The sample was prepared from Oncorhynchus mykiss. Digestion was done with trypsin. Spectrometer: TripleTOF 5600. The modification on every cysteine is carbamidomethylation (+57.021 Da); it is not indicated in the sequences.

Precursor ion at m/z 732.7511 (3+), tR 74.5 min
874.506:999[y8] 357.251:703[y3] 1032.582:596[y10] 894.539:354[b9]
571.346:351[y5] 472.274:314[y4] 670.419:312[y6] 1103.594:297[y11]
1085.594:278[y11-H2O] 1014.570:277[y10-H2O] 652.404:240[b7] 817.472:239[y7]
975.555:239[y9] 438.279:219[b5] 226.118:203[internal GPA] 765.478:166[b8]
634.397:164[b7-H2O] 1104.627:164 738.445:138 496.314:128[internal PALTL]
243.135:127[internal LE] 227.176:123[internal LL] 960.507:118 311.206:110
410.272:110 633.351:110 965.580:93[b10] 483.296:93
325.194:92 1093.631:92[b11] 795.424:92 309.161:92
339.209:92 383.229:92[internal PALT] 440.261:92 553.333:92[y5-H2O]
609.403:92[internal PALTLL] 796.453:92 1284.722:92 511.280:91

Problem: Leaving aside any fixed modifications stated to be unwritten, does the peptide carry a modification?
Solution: Modifications to report: none.

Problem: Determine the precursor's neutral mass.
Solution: The calculation (m/z − 1.00728) × 3 returns 2195.231 Da.

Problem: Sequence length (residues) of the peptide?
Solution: Peptide length = 22 residues.

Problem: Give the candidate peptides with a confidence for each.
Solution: VGPALTLLEAQAGTGFVVDPIK [very strong]

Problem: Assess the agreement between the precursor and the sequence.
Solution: Using the theoretical m/z of 732.7473, one obtains an error of +5.1 ppm.

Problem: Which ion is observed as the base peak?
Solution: mz=874.506; ion=y8; description=the last 8 residues (GFVVDPIK), charge 1+